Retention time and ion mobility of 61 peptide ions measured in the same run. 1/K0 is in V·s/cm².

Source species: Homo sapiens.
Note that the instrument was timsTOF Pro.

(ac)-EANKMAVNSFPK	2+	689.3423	42.1	0.991
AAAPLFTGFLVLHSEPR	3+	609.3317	82.6	0.955
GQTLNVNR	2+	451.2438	19.2	0.792
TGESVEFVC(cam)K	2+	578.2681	36.3	0.886
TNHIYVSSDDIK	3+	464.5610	31.5	0.778
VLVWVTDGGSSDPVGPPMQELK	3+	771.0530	81.4	0.922
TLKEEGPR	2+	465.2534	4.3	0.811
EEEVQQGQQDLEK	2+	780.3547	27.0	1.003
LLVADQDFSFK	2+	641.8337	66.9	0.958
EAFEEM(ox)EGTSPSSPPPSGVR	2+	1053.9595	39.4	1.165
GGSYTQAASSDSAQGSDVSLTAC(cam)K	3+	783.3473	40.0	1.007
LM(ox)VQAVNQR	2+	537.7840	26.8	0.850
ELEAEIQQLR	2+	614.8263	51.7	0.908
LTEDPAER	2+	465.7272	19.8	0.797
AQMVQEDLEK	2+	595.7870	32.2	0.931
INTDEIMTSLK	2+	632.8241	58.7	0.965
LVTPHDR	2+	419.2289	8.6	0.787
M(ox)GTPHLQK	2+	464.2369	8.7	0.804
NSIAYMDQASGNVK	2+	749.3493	39.5	0.980
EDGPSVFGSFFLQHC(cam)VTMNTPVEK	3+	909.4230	86.0	0.995
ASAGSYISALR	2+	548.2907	45.5	0.870
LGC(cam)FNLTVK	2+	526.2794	53.7	0.865
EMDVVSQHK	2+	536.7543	17.8	0.855
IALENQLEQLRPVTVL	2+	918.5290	88.4	1.108
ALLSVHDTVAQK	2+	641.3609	35.3	0.965
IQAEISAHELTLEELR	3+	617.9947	62.5	0.840
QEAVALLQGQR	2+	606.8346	42.4	0.907
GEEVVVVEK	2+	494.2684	30.9	0.828
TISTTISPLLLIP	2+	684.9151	107.9	0.973
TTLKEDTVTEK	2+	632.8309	19.5	0.941
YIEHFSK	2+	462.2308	19.7	0.806
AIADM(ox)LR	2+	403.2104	30.3	0.765
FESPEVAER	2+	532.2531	32.1	0.857
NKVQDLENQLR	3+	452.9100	56.5	0.778
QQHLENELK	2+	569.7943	18.8	0.919
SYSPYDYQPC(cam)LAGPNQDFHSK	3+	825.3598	54.6	0.926
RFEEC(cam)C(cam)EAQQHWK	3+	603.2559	25.7	0.863
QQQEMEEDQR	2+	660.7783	14.0	0.922
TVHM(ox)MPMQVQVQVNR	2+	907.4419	43.5	1.092
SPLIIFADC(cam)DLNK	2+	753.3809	74.4	1.032
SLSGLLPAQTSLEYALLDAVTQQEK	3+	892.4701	106.0	1.094
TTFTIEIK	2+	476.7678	52.9	0.818
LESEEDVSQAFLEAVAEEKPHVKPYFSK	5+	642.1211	78.6	0.921
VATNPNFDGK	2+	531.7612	25.2	0.855
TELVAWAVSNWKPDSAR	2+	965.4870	71.4	1.190
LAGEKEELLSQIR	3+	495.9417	46.0	0.825
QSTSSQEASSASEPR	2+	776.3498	15.3	0.994
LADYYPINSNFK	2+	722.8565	57.2	0.988
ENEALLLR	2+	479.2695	42.6	0.838
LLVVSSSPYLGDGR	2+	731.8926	60.9	1.000
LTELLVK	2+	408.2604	43.8	0.776
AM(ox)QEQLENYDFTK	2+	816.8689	45.8	1.041
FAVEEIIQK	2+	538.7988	56.8	0.857
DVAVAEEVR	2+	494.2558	34.4	0.845
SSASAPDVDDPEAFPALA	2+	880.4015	76.9	1.073
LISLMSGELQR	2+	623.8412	60.6	0.930
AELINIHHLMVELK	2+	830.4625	67.8	1.134
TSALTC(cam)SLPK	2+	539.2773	36.8	0.870
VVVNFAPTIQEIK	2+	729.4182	69.1	1.020
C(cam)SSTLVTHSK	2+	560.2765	4.6	0.880
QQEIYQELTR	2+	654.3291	44.9	0.969